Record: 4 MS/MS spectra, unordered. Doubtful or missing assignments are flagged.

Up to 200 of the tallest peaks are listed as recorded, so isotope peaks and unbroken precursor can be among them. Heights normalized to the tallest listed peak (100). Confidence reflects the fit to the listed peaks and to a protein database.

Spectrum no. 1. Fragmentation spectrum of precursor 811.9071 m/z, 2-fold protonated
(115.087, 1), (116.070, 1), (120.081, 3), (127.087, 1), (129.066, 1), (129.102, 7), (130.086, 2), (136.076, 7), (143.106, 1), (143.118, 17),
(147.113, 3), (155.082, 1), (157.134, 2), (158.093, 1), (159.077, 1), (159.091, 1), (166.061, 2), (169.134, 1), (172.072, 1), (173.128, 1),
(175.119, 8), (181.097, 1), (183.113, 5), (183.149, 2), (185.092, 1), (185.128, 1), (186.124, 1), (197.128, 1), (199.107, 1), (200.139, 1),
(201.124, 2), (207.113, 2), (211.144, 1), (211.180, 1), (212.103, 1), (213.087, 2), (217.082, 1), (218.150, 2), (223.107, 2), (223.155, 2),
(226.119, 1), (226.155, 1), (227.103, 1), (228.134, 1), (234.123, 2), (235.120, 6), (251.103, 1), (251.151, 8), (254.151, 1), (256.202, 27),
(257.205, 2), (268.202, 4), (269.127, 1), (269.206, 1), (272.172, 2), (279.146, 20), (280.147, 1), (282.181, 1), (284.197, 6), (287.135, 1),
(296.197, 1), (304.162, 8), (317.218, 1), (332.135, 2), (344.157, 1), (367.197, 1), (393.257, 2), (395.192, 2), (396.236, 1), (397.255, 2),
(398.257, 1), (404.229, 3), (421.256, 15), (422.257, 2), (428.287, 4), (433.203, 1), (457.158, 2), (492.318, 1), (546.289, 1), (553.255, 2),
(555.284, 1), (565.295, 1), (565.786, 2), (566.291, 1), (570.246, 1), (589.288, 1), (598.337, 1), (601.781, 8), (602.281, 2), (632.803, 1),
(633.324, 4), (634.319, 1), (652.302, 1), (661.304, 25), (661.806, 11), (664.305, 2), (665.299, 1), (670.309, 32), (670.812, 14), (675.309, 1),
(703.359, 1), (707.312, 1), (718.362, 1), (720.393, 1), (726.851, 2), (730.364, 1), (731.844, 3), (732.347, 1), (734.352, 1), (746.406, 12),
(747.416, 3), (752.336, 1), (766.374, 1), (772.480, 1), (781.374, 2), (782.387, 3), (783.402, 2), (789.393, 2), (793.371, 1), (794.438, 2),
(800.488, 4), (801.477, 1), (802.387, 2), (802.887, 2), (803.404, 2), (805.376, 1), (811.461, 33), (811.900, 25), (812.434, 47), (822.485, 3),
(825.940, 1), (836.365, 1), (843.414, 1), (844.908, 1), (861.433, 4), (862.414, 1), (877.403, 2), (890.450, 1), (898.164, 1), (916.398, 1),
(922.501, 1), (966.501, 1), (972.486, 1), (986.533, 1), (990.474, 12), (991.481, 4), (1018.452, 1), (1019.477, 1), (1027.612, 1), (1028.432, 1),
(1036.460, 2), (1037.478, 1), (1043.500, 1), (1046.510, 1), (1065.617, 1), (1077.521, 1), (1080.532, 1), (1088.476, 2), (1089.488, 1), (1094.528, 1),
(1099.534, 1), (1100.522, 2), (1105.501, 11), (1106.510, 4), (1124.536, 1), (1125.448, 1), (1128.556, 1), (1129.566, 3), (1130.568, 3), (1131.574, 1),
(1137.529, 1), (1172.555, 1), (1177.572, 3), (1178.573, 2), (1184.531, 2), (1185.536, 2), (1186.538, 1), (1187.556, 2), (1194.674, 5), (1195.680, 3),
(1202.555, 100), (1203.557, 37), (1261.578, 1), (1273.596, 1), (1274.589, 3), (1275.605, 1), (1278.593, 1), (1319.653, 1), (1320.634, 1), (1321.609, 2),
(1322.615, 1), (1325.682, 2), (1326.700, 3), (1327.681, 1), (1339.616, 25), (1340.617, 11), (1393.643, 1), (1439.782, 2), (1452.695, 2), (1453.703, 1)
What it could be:
* [+57.0215]-LIHPDEDISLEER, probability 90%
Explained intensity: 59%; Protein match: BUB3-interacting and GLEBS motif-containing protein ZNF207 (ZNF207, O43670)
Peaks accounted for:
ion	m/z
y10	1202.555
y10 iso1	1203.557
y11^2	670.309
a2	256.202
y11-H2O^2	661.304
y11	1339.616
prec^2	811.900
a1	143.118
b3	421.256
y11^2 iso1	670.812
y6	746.406
y11-H2O^2 iso1	661.806
y9	1105.501
y11 iso1	1340.617
y1	175.119
y10^2	601.781
y2	304.162
int. IH	251.151
b2	284.197
int. HP	235.120
int. IS-H2O	183.113
y7	861.433
y9 iso1	1106.510
y6 iso1	747.416
y10-H2O	1184.531
b7	877.403
y9-NH3	1088.476
y10^2 iso1	602.281
a2 iso1	257.205
int. IS	201.124
y11-H2O	1321.609
int. PDED	457.158
y10-H2O iso1	1185.536
y12	1452.695
int. IH-CO	223.155
y12^2	726.851
b3 iso1	422.257
a3	393.257
int. PD	213.087
y9^2	553.255
b11	1319.653
y11-H2O iso1	1322.615
y10-H2O iso2	1186.538
b8-H2O	972.486
y3	433.203
y2-NH3	287.135
int. IS-CO	173.128
y1-NH3	158.093
y4	546.289
int. PD-CO	185.092
y12 iso1	1453.703
y9-NH3 iso1	1089.488
y7-H2O	843.414
b9	1077.521

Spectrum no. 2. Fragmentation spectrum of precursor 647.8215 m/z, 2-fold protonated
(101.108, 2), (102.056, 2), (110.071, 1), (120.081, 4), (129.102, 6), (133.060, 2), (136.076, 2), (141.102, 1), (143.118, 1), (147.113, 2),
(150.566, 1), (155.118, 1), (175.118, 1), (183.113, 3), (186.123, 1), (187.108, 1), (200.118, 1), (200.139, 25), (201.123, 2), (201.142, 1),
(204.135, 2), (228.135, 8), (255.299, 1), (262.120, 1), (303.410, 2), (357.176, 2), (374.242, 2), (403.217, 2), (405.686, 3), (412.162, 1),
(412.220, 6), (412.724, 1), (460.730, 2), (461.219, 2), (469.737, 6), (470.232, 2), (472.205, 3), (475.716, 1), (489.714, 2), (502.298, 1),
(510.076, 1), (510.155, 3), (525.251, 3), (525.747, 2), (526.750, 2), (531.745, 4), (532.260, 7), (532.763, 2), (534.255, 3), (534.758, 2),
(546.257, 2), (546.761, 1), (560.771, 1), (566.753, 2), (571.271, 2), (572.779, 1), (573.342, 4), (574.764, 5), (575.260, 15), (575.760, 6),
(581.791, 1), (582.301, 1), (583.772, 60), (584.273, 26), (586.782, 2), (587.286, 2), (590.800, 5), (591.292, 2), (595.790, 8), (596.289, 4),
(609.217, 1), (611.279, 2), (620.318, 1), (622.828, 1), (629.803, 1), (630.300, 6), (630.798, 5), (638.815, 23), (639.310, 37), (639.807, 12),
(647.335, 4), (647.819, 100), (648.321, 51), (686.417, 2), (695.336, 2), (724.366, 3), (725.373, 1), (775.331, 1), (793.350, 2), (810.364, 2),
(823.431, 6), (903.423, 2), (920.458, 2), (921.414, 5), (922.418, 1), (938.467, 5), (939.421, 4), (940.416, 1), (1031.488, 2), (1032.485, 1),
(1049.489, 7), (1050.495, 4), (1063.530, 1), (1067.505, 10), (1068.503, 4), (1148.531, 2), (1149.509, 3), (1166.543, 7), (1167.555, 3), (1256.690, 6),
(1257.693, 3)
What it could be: no peptide assigned

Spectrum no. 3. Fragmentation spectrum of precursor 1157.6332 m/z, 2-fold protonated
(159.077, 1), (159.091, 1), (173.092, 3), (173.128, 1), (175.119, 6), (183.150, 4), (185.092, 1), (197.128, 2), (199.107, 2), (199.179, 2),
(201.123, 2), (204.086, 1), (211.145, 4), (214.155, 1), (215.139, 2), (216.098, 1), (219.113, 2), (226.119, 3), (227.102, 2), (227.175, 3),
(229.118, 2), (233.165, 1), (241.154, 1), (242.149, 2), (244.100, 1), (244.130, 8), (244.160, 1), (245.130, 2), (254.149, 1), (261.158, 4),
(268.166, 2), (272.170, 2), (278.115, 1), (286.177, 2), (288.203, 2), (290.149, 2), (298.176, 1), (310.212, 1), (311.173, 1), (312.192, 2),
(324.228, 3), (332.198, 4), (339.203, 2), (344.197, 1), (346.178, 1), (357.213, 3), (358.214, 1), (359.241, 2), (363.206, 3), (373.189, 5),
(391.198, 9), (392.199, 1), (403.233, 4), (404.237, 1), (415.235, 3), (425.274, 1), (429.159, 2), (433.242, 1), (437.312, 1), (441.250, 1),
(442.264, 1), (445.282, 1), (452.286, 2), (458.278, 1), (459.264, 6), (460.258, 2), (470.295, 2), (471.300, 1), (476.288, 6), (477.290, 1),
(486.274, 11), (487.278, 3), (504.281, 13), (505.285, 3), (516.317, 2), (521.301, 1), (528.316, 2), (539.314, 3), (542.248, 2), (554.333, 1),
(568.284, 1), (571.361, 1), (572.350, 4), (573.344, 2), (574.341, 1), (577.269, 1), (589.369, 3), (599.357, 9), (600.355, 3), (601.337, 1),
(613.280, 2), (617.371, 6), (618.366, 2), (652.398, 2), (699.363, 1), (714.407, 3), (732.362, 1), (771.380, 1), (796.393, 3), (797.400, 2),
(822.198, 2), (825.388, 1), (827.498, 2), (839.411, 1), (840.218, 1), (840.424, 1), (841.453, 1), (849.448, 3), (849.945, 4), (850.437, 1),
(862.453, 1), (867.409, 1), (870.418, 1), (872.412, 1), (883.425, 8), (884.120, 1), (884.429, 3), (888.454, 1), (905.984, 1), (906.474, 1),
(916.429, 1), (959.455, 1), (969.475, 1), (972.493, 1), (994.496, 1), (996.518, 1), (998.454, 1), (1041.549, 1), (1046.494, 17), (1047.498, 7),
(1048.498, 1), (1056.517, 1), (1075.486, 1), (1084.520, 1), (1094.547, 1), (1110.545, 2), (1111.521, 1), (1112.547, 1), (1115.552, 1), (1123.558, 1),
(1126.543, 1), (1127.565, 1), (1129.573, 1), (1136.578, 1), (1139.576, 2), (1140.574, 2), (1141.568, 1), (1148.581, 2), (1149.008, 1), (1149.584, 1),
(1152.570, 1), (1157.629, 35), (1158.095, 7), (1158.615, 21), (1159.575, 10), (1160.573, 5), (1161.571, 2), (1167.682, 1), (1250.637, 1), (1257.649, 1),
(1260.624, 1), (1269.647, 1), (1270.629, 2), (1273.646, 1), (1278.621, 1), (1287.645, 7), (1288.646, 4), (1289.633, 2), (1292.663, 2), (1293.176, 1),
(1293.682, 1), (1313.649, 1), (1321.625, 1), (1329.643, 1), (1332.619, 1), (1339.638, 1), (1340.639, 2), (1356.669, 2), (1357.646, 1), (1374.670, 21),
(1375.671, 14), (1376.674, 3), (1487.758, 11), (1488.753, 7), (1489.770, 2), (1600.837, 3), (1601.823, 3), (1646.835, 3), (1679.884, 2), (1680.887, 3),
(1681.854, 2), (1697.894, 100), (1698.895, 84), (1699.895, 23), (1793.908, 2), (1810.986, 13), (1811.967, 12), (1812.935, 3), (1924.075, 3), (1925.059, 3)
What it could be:
* TAAFLLPILSQIYSD[-18.0106]GPGEALR, probability 60%
* TAAFLLPILSQIYSDGPGE[-18.0106]ALR, probability 25%
The fragments leave the site open.
Peaks accounted for for the leading candidate:
ion	m/z
y16	1697.894
y16 iso1	1698.895
prec^2	1157.629
y16 iso2	1699.895
y13	1374.670
y10	1046.494
y13 iso1	1375.671
b5	504.281
y17	1810.986
b5-H2O	486.274
y14	1487.758
y11	1159.575
b6-H2O	599.357
b4	391.198
y9	883.425
b3	244.130
y10 iso1	1047.498
y12	1287.645
y14 iso1	1488.753
a5	476.288
y1	175.119
b6	617.371
y11 iso1	1160.573
b4-H2O	373.189
y12 iso1	1288.646
int. LP	211.145
int. AFL	332.198
int. FL	261.158
y16^2 iso1	849.945
int. AAFL	403.233
int. LP-CO	183.150
y16^2	849.448
a4	363.206
y18	1924.075
b5-H2O iso1	487.278
y16-NH3	1680.887
b5 iso1	505.285
b2	173.092
b6-H2O iso1	600.355
y15	1600.837
int. LLP	324.228
b3-H2O	226.119
y9 iso1	884.429
y13 iso2	1376.674
b7	714.407
a6	589.369
int. LL	227.175
y8	796.393
int. AAF	290.149
b8	827.498
y16-H2O	1679.884
int. LS	201.123
y11 iso2	1161.571
int. QI	242.149
b3 iso1	245.130
y13-H2O	1356.669
y8 iso1	797.400
y3	359.241
y12-NH3	1270.629
int. AF	219.113
y2	288.203
int. LL-CO	199.179
y12-H2O	1269.647
y17^2	905.984
int. LS-CO	173.128
b4 iso1	392.199
int. FL-CO	233.165
y13-NH3	1357.646
y10 iso2	1048.498
int. SQ	216.098
int. LLPI	437.312
int. FLLP	471.300
int. ILSQ	442.264
int. AFLL	445.282
a5 iso1	477.290
int. QI-CO	214.155
int. AAFL iso1	404.237

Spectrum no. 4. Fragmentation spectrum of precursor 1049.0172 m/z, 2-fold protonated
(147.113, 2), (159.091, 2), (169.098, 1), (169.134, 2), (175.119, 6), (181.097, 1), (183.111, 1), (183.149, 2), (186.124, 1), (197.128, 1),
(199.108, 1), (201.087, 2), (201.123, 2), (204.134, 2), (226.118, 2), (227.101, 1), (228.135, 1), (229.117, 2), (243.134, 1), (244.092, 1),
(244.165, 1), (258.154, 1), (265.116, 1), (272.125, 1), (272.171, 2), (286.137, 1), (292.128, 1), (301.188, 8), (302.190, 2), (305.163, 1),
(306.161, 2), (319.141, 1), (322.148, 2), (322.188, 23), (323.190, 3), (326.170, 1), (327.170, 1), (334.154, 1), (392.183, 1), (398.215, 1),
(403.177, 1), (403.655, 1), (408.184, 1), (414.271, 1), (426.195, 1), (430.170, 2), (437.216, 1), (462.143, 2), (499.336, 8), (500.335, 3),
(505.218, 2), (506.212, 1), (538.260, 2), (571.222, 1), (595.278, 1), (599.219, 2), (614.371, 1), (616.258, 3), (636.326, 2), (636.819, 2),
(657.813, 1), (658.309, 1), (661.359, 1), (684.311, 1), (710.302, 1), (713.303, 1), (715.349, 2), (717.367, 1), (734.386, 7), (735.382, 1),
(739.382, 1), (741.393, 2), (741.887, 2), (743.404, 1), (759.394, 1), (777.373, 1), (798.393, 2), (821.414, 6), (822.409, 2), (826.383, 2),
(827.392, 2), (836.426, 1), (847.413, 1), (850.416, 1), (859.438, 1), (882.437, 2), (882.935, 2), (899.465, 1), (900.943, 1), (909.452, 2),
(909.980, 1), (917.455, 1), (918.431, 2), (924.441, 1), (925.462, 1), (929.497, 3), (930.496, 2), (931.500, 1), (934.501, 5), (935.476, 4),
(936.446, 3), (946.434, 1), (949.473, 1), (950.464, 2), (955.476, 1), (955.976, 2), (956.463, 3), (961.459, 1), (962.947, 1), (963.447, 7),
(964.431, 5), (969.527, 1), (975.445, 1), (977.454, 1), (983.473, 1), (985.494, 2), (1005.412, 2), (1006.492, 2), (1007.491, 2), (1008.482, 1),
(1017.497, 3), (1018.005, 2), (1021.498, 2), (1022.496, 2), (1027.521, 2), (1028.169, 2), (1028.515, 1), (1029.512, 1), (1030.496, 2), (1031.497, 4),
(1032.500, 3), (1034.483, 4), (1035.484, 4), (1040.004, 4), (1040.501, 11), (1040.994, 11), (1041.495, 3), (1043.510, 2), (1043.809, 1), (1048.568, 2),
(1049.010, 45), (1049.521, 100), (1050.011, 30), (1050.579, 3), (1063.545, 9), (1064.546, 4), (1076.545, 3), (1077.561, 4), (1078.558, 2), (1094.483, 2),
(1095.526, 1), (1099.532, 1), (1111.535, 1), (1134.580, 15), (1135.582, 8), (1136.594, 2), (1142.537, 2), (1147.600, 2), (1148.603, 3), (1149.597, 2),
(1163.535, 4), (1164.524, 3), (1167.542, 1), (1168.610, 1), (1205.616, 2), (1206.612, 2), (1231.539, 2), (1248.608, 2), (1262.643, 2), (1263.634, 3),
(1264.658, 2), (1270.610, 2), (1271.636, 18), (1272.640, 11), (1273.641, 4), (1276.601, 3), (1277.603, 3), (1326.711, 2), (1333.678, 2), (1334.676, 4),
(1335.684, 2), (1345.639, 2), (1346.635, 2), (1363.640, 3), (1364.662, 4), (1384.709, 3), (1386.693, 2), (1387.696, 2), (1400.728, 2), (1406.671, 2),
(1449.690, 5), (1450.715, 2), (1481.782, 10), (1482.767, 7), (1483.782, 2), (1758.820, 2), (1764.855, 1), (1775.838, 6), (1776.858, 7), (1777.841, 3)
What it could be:
* WFNGQ[-17.0265]PIHAELSPVTDFR, probability 65%
* WFN[-17.0265]GQPIHAELSPVTDFR, probability 10%
The fragments leave the site open.
Peaks accounted for for the leading candidate:
ion	m/z
prec^2	1049.010
y2	322.188
y11	1271.636
y10	1134.580
prec-NH3^2	1040.501
y11 iso1	1272.640
prec-NH3^2 iso1	1040.994
y13	1481.782
y9	1063.545
y10 iso1	1135.582
y6	734.386
b8	963.447
y7	821.414
y1	175.119
b16	1775.838
y8	934.501
b9 iso1	1035.484
b10	1163.535
y9 iso1	1064.546
y11 iso2	1273.641
b9	1034.483
prec-H2O^2	1040.004
b11 iso1	1277.603
b12	1363.640
y12	1384.709
b11	1276.601
prec-NH3^2 iso2	1041.495
y2 iso1	323.190
b5	616.258
y13^2	741.393
y4	538.260
y17^2	955.976
b4	505.218
y16^2 iso1	882.935
b7	826.383
b5-NH3	599.219
imm(W)	159.091
y11^2	636.326
a9	1006.492
a11	1248.608
b12-NH3	1346.635
int. LS	201.123
y10 iso2	1136.594
a2	306.161
int. FNGQ[-17.0265]	430.170
b7 iso1	827.392
b12-H2O	1345.639
int. PV-CO	169.134
b16-NH3	1758.820
a9 iso1	1007.491
a7	798.393
int. AE	201.087
y16^2	882.437
b8-NH3	946.434
b6	713.303
int. PV	197.128
b2	334.154
int. FNG	319.141
y3	437.216
y2-NH3	305.163
y6-NH3	717.367
int. EL	243.134
int. LS-H2O	183.111

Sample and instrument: The origin of the sample is Homo sapiens. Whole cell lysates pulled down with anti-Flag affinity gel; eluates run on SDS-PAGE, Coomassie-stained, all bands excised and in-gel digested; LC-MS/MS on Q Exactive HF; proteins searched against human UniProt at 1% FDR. Experimental condition: material: cells; extract: anti-Flag immunoprecipitation. Cleaved with trypsin. Recorded with HCD fragmentation (instrument: Q Exactive HF).